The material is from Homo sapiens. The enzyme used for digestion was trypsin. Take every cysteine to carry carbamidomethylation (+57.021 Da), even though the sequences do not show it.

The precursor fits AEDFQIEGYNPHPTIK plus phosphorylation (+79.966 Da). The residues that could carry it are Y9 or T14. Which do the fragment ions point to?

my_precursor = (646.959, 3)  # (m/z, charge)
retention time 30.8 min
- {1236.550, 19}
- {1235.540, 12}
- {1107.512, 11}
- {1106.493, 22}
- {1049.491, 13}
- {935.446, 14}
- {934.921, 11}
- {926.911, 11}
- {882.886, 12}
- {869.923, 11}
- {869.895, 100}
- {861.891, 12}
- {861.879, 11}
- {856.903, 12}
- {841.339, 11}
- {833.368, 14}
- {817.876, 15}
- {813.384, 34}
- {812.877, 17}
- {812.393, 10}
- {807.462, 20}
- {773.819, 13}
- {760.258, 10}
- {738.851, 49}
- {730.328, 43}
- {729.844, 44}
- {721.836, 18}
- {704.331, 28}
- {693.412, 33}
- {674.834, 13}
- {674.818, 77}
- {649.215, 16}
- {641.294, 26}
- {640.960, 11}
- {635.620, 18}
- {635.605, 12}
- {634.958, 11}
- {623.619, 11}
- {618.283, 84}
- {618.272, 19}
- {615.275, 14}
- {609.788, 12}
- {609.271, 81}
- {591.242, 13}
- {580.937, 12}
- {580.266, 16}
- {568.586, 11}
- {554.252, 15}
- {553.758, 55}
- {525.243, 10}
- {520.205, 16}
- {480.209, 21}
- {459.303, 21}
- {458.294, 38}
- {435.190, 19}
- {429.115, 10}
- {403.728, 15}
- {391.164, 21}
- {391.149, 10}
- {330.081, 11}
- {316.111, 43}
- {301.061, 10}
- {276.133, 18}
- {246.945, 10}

The modification is assigned to Y9: AEDFQIEGY(+79.97)NPHPTIK. Ion(s) y7^2 at 403.728 and y4 at 458.294: match for Y9, no match for T14.

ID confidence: high, 99%
Marked peaks:
m/z 276.133: internal FQ
m/z 301.061: internal GY(+79.97)
m/z 316.111: b3
m/z 391.164: internal DFQ
m/z 403.728: y7^2
m/z 458.294: y4
m/z 520.205: internal EDFQ
m/z 525.243: y8^2
m/z 553.758: y9^2
m/z 580.266: y14^3
m/z 591.242: b5
m/z 609.271: y10-18^2
m/z 618.272: y10^2
m/z 640.960: parent-18^3
m/z 641.294: parent-17^3
m/z 674.818: y11^2
m/z 704.331: b6
m/z 729.844: y12-18^2
m/z 730.328: y12-17^2
m/z 738.851: y12^2
m/z 812.393: y13^2
m/z 833.368: b7
m/z 869.895: y14^2
m/z 1049.491: y8
m/z 1106.493: y9
m/z 1235.540: y10